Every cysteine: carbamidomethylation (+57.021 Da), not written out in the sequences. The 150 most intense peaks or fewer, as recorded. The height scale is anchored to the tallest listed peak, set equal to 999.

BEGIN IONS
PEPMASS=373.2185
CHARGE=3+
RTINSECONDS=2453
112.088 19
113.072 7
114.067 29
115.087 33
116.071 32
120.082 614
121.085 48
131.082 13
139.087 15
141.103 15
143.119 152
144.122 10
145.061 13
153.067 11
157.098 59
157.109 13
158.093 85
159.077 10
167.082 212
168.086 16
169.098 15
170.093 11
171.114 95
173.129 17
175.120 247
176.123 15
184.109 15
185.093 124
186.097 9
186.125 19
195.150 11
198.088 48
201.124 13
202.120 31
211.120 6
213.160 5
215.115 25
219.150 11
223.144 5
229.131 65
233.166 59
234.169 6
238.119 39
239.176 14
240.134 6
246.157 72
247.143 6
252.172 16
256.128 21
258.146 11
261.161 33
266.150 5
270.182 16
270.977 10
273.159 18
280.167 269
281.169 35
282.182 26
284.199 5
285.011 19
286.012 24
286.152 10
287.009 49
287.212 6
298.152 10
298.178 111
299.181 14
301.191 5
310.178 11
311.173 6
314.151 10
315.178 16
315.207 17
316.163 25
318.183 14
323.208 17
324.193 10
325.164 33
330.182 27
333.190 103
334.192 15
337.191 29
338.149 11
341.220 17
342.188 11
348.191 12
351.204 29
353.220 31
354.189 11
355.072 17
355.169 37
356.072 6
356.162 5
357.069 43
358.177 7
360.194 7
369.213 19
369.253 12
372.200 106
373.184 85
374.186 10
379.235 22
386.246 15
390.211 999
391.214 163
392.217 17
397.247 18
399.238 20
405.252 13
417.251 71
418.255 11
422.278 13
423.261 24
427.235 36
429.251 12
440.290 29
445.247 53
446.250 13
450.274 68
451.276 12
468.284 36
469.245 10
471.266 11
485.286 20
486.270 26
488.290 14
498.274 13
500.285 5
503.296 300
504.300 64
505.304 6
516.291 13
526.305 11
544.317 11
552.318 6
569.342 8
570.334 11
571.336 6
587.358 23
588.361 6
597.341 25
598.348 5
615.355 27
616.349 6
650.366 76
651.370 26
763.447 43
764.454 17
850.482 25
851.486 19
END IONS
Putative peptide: VAPSLFLGSAR
Confidence: 99%
Calculated monoisotopic mass: 1116.6291 Da
Precursor mass error: +4.0 ppm
Bonds covered: 9 of 10
Protein: Dual specificity phosphatase 28 (DUSP28, Q4G0W2)
Position in protein: 22-32
Taxon: Homo sapiens
Neutral mass: 1116.634 Da
Stretches of unproven order: V1-A2
Peak labels:
  175.120 y1
  246.157 y2
  333.190 y3
  390.211 y4
  503.296 y5
  650.366 y6
  763.447 y7
  850.482 y8
  171.114 b2
  468.284 b5
  615.355 b6
  157.109 y1-H2O
  158.093 y1-NH3
  229.131 y2-NH3
  315.178 y3-H2O
  316.163 y3-NH3
  372.200 y4-H2O
  485.286 y5-H2O
  486.270 y5-NH3
  337.191 b4-H2O
  450.274 b5-H2O
  597.341 b6-H2O
  143.119 a2
  440.290 a5
  587.358 a6
  131.082 int(SA-CO)
  141.103 int(AP-CO)
  145.061 int(GS)
  157.098 int(PS-CO)
  159.077 int(SA)
  167.082 int(PS-H2O)
  169.098 int(AP)
  173.129 int(SL-CO)
  185.093 int(PS)
  201.124 int(SL)
  233.166 int(LF-CO)
  238.119 int(APS-H2O)
  240.134 int(LGS-H2O)
  256.128 int(APS)
  258.146 int(LGS)
  261.161 int(LF)
  280.167 int(PSL-H2O)
  298.178 int(PSL)
  318.183 int(FLG)
  330.182 int(SLF-H2O)
  348.191 int(SLF)
  369.213 int(APSL)
  445.247 int(PSLF)
  112.088 Imm-R-NH3
  120.082 Imm-F
  121.085 Imm-F M+1
  144.122 a2 M+1
  168.086 int(PS-H2O) M+1
  176.123 y1 M+1
  186.097 int(PS) M+1
  234.169 int(LF-CO) M+1
  281.169 int(PSL-H2O) M+1
  299.181 int(PSL) M+1
  334.192 y3 M+1
  391.214 y4 M+1
  392.217 y4 M+2
  446.250 int(PSLF) M+1
  451.276 b5-H2O M+1
  504.300 y5 M+1
  505.304 y5 M+2
  588.361 a6 M+1
  598.348 b6-H2O M+1
  651.370 y6 M+1
  764.454 y7 M+1
  851.486 y8 M+1

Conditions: Species sampled: Homo sapiens. Digestion enzyme: trypsin. Method used for fragmentation: HCD.